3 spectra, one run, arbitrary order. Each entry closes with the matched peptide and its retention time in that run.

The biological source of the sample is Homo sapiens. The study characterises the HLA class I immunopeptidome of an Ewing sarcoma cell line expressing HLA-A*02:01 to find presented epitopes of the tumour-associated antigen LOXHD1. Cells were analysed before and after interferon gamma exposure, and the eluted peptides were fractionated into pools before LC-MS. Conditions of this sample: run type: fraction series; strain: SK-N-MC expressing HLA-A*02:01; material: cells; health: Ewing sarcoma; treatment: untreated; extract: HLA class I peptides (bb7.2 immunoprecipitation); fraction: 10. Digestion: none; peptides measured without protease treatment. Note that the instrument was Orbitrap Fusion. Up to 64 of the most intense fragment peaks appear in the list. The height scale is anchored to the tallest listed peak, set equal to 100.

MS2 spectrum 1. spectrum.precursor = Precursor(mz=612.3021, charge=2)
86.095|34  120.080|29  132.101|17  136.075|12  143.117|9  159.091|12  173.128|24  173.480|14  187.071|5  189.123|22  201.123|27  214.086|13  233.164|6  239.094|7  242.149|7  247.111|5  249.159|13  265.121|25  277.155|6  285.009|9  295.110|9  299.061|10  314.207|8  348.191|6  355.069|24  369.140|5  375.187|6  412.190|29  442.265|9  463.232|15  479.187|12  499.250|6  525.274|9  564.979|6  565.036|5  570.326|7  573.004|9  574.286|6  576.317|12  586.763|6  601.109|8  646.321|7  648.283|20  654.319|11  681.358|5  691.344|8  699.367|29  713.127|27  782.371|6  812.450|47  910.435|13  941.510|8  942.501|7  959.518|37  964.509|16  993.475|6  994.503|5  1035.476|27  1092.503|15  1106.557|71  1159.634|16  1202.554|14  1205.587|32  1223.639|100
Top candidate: YIWIDGTGEGL, 0.99
What each peak is: 132.101: y1, 189.123: y2, 375.187: y4, 648.283: y7, 277.155: b2, 463.232: b3, 576.317: b4, 691.344: b5, 1035.476: b9, 1092.503: b10, 249.159: a2, 86.095: immonium L/I, 136.075: immonium Y, 159.091: immonium W
Probably mixed in: SLIQQEIFM[Oxidation]V [z=2] - 201.123: b2, 265.121: y2, 314.207: b3, 412.190: y3, 442.265: b4, 525.274: y4, 570.326: b5, 654.319: y5, 699.367: b6, 782.371: y6, 812.450: b7, 910.435: y7, 959.518: b8, 1106.557: b9
Retention time: 97.9 min

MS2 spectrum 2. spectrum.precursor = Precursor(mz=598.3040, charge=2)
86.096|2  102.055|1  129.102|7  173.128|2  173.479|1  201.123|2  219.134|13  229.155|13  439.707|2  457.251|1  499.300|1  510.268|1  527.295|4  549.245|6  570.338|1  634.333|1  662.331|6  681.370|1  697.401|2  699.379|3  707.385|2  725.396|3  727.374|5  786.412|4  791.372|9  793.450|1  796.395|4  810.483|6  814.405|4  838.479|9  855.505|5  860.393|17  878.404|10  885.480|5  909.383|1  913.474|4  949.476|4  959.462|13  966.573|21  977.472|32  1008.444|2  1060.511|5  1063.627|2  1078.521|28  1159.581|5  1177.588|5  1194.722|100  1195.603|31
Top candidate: RM[Oxidation]SSALESVTV, 0.99
What each peak is: 219.134: y2, 549.245: b5, 662.331: b6, 791.372: b7, 878.404: b8, 439.707: b8^2, 977.472: b9, 1078.521: b10, 201.123: y2-H2O, 727.374: b7-CH4SO, 814.405: b8-CH4SO, 860.393: b8-H2O, 913.474: b9-CH4SO, 959.462: b9-H2O, 1060.511: b10-H2O, 634.333: a6, 949.476: a9, 1195.603: p, 86.096: immonium L/I, 102.055: immonium E
Retention time: 48.6 min

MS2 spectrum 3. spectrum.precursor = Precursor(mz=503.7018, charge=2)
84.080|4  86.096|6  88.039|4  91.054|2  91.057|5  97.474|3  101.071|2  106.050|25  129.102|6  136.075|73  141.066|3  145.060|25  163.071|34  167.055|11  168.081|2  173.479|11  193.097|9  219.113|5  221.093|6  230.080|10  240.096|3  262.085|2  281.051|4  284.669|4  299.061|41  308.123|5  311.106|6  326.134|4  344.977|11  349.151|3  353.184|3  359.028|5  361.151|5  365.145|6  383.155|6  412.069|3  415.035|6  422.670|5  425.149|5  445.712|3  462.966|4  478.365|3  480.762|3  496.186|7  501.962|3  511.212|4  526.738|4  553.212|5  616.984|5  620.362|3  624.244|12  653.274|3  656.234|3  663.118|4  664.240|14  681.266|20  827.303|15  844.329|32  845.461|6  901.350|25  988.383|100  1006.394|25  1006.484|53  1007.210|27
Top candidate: YM[Oxidation]NAGAGYGS, 0.99
What each peak is: 106.050: y1, 163.071: y2, 326.134: y3, 383.155: y4, 511.212: y6, 311.106: b2, 425.149: b3, 496.186: b4, 553.212: b5, 624.244: b6, 681.266: b7, 844.329: b8, 901.350: b9, 88.039: y1-H2O, 145.060: y2-H2O, 308.123: y3-H2O, 365.145: y4-H2O, 361.151: b3-CH4SO, 664.240: b7-NH3, 827.303: b8-NH3, 653.274: a7, 1006.394: p, 193.097: int(GY-CO), 221.093: int(GY), 262.085: int(M[Oxidation]N), 349.151: int(GAGY), 136.075: immonium Y
Retention time: 29.0 min